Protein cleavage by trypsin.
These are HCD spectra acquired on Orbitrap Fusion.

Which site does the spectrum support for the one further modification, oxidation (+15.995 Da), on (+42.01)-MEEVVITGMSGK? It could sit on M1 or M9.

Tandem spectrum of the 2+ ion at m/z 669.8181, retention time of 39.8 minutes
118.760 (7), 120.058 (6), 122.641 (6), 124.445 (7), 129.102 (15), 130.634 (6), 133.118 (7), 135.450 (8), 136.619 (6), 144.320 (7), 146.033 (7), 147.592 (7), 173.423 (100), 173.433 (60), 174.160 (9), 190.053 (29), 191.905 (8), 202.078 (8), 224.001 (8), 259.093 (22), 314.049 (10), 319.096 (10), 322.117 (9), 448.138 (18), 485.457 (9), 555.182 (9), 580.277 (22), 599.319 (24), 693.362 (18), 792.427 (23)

b1 at 190.053, y6 at 580.277 and y8 at 792.427: consistent with M1, not with M9. Site: M1. Peptide: (+42.01)-M(+15.99)EEVVITGMSGK.

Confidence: 0.99
Identified fragments: 129.102 [y1-H2O] | 190.053 [b1] | 319.096 [b2] | 448.138 [b3] | 580.277 [y6] | 693.362 [y7] | 792.427 [y8]